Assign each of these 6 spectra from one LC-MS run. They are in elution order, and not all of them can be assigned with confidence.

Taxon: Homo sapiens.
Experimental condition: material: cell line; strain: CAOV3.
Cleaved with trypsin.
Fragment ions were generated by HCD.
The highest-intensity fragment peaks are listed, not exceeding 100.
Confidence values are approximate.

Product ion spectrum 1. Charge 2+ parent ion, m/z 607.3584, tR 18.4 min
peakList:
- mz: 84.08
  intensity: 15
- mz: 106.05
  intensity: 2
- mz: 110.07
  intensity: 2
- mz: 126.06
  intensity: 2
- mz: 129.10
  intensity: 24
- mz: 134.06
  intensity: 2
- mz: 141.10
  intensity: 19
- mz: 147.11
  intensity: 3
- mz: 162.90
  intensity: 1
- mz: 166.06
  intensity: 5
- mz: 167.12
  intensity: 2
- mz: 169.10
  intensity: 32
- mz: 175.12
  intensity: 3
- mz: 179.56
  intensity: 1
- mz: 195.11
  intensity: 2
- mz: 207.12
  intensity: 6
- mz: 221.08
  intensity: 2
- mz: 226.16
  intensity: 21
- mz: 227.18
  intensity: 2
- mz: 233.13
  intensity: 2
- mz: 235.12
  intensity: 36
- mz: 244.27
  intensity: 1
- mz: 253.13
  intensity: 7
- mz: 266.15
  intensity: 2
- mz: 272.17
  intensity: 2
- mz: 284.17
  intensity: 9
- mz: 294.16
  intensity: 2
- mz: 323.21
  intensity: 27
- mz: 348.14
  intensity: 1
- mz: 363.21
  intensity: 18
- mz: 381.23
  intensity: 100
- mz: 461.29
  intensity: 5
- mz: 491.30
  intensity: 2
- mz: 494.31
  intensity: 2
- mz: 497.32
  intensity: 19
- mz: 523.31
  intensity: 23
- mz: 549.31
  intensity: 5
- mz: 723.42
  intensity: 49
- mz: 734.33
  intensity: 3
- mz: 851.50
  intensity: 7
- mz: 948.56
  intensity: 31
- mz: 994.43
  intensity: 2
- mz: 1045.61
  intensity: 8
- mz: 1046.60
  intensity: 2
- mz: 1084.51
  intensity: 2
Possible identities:
1) PAPPKPEPRPK (good)
2) PAPPKPEPKPR (speculative)
Different peptides fit this precursor.
Elemental formula: C56H92N16O14
Precursor mass error: +3.6 ppm
Backbone bonds with an ion: 6 of 10
Order not shown by the fragments: P1-A2, P6-E7, P8-P10
Marked peaks, assuming the first: y1 = 147.11, y4 = 497.32, y6 = 723.42, y7 = 851.50, y8 = 948.56, y9 = 1045.61, y9(2+) = 523.31, b2 = 169.10, b3 = 266.15, b5 = 491.30, y1-18 = 129.10, y2-18 = 226.16, a2 = 141.10, int PPK = 323.21, int PPKPE = 549.31, immonium K-17 = 84.08

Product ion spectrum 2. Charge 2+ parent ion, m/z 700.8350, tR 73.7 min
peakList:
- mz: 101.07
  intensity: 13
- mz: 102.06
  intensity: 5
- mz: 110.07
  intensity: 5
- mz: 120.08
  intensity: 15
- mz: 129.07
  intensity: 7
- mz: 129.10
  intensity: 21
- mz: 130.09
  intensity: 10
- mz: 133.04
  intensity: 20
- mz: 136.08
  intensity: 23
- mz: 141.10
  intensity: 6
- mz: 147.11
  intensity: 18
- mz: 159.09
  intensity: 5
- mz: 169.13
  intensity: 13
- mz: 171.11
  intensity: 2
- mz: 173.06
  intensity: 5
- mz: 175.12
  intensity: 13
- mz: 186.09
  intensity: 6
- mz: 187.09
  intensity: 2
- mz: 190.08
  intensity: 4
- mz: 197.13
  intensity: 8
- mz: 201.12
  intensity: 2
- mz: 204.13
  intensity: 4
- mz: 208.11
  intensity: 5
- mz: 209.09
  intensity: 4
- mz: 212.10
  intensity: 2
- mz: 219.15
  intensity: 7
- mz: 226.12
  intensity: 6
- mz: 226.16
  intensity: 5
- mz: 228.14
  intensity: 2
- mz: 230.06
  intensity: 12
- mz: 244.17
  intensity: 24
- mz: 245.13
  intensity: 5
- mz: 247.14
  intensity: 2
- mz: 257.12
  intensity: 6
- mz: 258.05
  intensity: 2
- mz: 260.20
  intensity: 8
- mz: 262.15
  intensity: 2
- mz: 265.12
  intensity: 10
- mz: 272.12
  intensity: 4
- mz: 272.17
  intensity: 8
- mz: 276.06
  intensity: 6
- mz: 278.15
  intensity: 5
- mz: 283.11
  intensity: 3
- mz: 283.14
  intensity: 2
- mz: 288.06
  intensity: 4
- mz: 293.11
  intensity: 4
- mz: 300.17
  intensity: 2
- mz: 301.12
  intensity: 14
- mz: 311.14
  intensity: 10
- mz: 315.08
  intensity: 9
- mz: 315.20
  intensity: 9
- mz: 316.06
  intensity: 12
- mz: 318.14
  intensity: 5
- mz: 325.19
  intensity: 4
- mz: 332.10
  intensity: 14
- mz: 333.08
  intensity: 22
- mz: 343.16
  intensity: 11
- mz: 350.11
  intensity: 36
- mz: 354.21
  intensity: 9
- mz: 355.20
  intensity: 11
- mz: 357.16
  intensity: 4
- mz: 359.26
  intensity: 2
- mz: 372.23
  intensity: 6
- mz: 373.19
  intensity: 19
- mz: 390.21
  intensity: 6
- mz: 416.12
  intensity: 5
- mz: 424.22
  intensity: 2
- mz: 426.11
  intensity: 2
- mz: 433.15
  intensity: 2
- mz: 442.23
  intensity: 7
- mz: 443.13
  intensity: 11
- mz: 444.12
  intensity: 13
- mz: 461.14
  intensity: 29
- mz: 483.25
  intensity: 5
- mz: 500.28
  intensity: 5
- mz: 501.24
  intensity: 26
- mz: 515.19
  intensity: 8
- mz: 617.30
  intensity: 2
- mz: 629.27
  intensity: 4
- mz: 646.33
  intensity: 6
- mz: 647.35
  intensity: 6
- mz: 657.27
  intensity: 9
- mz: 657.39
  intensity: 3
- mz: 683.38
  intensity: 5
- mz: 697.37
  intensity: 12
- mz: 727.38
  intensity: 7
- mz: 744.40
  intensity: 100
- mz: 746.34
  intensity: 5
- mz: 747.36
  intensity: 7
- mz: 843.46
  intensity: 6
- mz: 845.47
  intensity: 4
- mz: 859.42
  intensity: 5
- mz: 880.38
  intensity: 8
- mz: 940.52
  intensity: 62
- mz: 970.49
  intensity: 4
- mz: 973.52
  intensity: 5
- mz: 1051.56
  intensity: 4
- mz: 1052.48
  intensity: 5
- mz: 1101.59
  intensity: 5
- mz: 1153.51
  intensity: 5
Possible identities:
1) C[+57.0215]N[+0.9840]GQPVPFQQPK (firm)
Elemental formula: C61H93N17O19S
Precursor mass error: +0.0 ppm
Backbone bonds with an ion: 9 of 11
Order not shown by the fragments: C1-N2, P5-V6
Marked peaks: y1 = 147.11, y2 = 244.17, y3 = 372.23, y4 = 500.28, y5 = 647.35, y6 = 744.40, y8 = 940.52, b2 = 276.06, b3 = 333.08, b4 = 461.14, b6 = 657.27, y1-18 = 129.10, y1-17 = 130.09, y2-18 = 226.16, y3-18 = 354.21, y3-17 = 355.20, y4-17 = 483.25, y6-17 = 727.38, y9-17 = 1051.56, b2-18 = 258.05, b3-18 = 315.08, b3-17 = 316.06, b4-18 = 443.13, b4-17 = 444.12, a1 = 133.04, a4 = 433.15, a6 = 629.27, int PV-28 = 169.13, int N[+0.9840]G = 173.06, int GQ = 186.09, int PV = 197.13, int QP = 226.12, int PF = 245.13, int QQ = 257.12, int N[+0.9840]GQ = 301.12, int QPV = 325.19, int PFQ = 373.19, int PFQQ = 501.24, int PVPFQQ = 697.37, immonium Q = 101.07, immonium F = 120.08

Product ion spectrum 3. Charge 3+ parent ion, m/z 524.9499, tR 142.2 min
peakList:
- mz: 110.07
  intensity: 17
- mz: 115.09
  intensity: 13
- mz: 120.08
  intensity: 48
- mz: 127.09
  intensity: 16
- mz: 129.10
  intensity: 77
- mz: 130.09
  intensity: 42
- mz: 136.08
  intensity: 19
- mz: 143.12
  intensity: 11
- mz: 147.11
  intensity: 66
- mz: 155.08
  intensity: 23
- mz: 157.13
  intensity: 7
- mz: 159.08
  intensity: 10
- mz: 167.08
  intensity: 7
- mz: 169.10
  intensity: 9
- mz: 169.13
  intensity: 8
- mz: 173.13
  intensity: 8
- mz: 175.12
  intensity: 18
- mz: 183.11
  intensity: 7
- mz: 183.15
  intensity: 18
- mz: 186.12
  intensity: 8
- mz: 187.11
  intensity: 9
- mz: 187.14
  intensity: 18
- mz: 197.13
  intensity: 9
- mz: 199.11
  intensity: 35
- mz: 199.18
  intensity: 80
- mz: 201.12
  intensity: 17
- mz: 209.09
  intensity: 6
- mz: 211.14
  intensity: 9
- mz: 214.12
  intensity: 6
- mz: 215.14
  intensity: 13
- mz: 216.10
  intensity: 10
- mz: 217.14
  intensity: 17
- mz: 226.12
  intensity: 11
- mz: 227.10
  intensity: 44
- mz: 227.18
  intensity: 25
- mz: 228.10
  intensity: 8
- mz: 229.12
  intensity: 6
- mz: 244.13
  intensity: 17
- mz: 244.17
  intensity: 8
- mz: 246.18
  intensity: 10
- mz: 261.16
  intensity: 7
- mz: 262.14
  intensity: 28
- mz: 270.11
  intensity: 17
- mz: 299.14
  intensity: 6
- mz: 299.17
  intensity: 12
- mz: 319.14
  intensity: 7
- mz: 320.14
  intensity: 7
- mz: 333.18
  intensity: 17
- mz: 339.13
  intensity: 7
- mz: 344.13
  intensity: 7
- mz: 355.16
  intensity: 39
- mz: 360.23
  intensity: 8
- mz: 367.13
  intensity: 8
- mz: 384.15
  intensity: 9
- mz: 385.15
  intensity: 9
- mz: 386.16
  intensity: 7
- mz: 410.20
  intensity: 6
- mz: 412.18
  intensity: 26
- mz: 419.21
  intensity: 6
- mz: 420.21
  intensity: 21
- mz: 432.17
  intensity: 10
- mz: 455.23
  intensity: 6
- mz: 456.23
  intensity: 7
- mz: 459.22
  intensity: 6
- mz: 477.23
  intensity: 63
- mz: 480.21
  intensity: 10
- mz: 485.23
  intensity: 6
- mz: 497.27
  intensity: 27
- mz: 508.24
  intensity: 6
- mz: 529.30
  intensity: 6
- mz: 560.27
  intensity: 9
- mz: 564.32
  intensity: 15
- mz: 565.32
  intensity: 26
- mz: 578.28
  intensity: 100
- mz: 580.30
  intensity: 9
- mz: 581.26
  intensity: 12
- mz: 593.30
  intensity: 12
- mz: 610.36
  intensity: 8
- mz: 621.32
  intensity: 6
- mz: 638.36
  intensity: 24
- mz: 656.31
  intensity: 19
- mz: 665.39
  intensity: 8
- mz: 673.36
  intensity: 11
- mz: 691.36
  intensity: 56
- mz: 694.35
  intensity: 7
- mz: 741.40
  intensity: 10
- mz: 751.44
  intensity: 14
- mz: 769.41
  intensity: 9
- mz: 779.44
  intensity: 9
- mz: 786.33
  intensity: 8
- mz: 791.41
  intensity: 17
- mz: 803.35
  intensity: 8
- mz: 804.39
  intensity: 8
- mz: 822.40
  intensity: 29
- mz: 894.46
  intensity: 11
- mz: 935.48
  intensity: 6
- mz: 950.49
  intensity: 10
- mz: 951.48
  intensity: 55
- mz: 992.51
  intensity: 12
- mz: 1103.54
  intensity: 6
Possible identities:
1) ILPEQGLMLTGSADK (firm)
Elemental formula: C68H117N17O23S
Precursor mass error: +3.2 ppm
Backbone bonds with an ion: 11 of 14
Order not shown by the fragments: P3-Q5
Marked peaks: y1 = 147.11, y2 = 262.14, y3 = 333.18, y4 = 420.21, y5 = 477.23, y6 = 578.28, y7 = 691.36, y8 = 822.40, y10 = 992.51, b2 = 227.18, b6 = 638.36, b7 = 751.44, y1-18 = 129.10, y1-17 = 130.09, y2-18 = 244.13, y5-18 = 459.22, y6-18 = 560.27, y7-18 = 673.36, y8-18 = 804.39, y11-17 = 1103.54, b6-17 = 621.32, a2 = 199.18, a6 = 610.36, int GSA = 216.10, int QGL = 299.17, int PEQ = 355.16, int PEQG = 412.18, int PEQGLM = 656.31

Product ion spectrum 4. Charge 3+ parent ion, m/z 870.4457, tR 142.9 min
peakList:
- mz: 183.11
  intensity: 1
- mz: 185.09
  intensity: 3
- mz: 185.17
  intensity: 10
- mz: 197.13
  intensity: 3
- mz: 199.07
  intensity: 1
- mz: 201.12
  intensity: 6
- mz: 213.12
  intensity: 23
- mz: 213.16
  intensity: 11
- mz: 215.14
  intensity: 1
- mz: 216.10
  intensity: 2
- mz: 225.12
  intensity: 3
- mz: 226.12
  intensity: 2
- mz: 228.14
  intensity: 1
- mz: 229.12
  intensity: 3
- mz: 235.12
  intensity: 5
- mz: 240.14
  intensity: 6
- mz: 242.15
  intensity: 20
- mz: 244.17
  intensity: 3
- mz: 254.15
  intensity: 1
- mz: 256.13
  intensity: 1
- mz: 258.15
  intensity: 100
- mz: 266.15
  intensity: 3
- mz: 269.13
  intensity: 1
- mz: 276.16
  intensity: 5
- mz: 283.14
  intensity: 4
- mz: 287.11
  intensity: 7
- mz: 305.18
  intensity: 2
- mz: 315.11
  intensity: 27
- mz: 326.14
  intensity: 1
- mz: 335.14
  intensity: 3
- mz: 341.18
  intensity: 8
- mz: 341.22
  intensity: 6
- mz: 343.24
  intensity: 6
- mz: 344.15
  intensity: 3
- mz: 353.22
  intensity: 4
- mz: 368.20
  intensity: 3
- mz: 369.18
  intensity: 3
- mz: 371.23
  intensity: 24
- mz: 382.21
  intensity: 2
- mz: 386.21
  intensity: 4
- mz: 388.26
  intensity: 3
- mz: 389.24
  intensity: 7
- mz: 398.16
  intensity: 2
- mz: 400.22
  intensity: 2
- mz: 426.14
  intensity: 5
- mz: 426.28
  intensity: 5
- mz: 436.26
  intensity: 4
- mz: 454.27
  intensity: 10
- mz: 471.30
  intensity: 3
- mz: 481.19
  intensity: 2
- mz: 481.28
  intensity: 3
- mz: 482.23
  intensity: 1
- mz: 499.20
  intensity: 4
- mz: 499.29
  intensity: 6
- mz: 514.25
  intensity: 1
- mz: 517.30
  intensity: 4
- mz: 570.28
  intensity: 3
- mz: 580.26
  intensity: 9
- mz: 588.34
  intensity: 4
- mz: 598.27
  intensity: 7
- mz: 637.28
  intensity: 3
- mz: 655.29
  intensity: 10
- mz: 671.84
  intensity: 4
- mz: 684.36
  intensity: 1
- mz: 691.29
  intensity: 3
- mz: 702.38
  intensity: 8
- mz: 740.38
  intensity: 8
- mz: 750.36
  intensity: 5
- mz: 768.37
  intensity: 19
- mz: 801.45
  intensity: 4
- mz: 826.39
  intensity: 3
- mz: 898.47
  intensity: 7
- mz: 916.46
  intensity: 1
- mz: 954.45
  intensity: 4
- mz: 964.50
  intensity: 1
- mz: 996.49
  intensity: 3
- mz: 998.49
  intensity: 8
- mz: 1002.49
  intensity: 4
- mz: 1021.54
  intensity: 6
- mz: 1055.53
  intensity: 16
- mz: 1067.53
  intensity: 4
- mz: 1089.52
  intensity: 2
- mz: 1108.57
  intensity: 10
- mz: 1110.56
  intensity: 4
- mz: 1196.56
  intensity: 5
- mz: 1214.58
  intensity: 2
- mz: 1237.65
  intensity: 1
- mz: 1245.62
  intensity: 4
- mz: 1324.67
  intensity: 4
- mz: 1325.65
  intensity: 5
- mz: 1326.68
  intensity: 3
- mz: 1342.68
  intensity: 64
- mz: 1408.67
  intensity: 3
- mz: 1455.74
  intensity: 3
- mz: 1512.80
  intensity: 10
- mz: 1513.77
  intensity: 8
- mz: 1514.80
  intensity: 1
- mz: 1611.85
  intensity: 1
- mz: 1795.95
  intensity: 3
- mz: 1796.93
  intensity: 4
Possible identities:
1) SAVLQPGC[+57.0215]PSVGIPHSGYVNAQLEK isolated at M+1 (good)
Elemental formula: C114H182N32O36S
Backbone bonds with an ion: 18 of 24
Order not shown by the fragments: S1-V3, P6-C8, P9-S10, E24-K25
Marked peaks: y2 = 276.16, y3 = 389.24, y4 = 517.30, y5 = 588.34, y6 = 702.38, y7 = 801.45, y8 = 964.50, y9 = 1021.54, y10 = 1108.57, y11 = 1245.62, y12 = 1342.68, y12(2+) = 671.84, y13 = 1455.74, y14 = 1512.80, y15 = 1611.85, y17 = 1795.95, y17(2+) = 898.47, y20(2+) = 1055.53, b3 = 258.15, b4 = 371.23, b5 = 499.29, b22(2+) = 1110.56, y6-18 = 684.36, y12-18 = 1324.67, y12-17 = 1325.65, y19-17(2+) = 998.49, b3-18 = 240.14, b4-18 = 353.22, b5-18 = 481.28, b20-17(2+) = 1002.49, a4 = 343.24, a5 = 471.30, int PS = 185.09, int VL-28 = 185.17, int VL = 213.16, int QP = 226.12, int PH = 235.12, int LQ = 242.15, int QPG = 283.14, int PGC[+57.0215] = 315.11, int PSVG = 341.18, int VLQ = 341.22, int PSVGI = 454.27, int PGC[+57.0215]PS = 499.20, int PGC[+57.0215]PSV = 598.27

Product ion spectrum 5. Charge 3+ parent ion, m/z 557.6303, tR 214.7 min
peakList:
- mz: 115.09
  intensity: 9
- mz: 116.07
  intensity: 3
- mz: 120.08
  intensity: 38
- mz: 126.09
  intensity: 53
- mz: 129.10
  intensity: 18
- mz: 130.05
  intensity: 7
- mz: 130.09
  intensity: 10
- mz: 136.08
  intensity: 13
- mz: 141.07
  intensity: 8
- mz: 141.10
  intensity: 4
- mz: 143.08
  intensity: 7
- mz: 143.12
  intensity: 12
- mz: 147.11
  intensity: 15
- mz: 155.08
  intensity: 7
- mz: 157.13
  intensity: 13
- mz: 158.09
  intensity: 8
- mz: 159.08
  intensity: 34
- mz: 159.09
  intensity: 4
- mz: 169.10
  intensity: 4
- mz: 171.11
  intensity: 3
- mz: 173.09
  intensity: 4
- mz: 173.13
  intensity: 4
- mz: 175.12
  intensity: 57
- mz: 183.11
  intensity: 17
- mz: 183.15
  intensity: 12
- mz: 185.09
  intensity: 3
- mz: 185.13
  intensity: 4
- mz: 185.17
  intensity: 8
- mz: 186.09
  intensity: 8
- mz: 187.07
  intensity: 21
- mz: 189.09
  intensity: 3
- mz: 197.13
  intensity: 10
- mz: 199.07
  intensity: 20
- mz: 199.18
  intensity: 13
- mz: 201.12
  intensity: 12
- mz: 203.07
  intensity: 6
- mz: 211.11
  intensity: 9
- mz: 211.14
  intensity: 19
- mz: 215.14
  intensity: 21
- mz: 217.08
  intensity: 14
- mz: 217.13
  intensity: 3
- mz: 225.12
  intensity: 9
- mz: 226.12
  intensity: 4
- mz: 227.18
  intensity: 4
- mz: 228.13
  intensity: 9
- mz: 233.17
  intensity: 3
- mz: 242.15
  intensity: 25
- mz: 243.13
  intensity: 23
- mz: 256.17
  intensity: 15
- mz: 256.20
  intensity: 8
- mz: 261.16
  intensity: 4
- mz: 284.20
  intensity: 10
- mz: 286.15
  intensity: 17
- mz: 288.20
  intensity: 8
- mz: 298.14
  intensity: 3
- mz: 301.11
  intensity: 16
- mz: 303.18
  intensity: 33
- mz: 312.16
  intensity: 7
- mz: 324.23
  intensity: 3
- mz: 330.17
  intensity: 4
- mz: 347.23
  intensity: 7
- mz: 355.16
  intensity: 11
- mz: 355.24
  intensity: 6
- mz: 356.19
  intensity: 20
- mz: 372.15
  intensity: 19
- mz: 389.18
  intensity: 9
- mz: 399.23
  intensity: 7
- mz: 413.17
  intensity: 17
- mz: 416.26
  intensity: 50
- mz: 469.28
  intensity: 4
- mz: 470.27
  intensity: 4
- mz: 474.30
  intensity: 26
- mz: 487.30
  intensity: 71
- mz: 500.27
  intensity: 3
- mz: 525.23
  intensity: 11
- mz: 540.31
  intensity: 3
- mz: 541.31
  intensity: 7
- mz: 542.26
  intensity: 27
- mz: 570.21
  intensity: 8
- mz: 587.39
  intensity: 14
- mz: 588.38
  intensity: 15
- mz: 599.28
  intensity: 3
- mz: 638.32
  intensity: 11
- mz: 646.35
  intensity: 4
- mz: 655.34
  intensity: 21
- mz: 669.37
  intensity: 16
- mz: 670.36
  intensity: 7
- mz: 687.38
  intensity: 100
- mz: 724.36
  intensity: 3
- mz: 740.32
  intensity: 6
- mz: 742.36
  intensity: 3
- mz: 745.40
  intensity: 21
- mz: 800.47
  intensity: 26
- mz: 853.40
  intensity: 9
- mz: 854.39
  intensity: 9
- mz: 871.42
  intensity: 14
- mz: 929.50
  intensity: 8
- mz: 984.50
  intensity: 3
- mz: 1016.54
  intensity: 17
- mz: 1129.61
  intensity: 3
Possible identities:
1) DANAK[+42.0106]LSELEAALQR (tentative)
2) [+42.0106]-DANAKLSELEAALQR (tentative)
The fragments leave the site open.
Marked peaks, assuming the first: y1 = 175.12, y2 = 303.18, y3 = 416.26, y4 = 487.30, y6 = 687.38, y7 = 800.47, y8 = 929.50, y9 = 1016.54, y10 = 1129.61, b2 = 187.07, b3 = 301.11, b4 = 372.15, b5 = 542.26, b6 = 655.34, b8 = 871.42, b9 = 984.50, y1-17 = 158.09, y2-17 = 286.15, y3-17 = 399.23, y4-17 = 470.27, y5-17 = 541.31, y6-18 = 669.37, y6-17 = 670.36, b5-17 = 525.23, b6-17 = 638.32, b7-18 = 724.36, b8-18 = 853.40, b8-17 = 854.39, a2 = 159.08, int AA-28 = 115.09, int AA = 143.08, int AL-28 = 157.13, int LS-28 = 173.13, int LS-18 = 183.11, int AL = 185.13, int AN = 186.09, int SE-28 = 189.09, int SE-18 = 199.07, int LS = 201.12, int EL-28 = 215.14, int SE = 217.08, int EL-18 = 225.12, int AK[+42.0106] = 242.15, int EL = 243.13, int AAL = 256.17, int K[+42.0106]L-28 = 256.20, int K[+42.0106]L = 284.20, int LSE-18 = 312.16, int LSE = 330.17, int AK[+42.0106]L = 355.24, int NAK[+42.0106] = 356.19, int NAK[+42.0106]L = 469.28, immonium K(ac)-17 = 126.09, immonium K(ac) = 143.12

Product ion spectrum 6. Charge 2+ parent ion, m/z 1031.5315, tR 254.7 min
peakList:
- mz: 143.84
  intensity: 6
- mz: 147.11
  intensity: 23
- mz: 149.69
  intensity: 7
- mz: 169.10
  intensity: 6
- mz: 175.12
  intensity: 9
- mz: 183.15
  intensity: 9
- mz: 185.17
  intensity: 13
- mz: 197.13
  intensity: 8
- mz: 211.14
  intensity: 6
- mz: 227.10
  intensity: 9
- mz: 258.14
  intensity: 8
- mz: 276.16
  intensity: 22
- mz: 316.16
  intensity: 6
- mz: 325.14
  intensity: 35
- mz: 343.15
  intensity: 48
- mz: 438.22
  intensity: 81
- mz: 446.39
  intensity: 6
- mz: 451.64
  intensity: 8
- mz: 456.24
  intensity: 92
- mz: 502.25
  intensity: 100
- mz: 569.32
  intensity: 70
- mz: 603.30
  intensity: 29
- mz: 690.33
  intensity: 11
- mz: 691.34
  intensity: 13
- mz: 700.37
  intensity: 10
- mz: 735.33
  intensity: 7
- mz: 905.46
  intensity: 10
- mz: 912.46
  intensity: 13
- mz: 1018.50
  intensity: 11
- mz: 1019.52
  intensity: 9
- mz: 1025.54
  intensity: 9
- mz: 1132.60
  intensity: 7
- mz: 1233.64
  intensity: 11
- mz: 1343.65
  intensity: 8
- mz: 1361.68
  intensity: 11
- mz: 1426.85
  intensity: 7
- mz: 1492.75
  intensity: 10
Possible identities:
1) EITLLMQ[+0.9840]TLNTLSTPEEK (fair)
2) EITLLMQTLN[+0.9840]TLSTPEEK (speculative)
The fragments leave the site open.
Marked peaks, assuming the first: y1 = 147.11, y2 = 276.16, y4 = 502.25, y5 = 603.30, y6 = 690.33, y9 = 1018.50, y12 = 1361.68, y2-18 = 258.14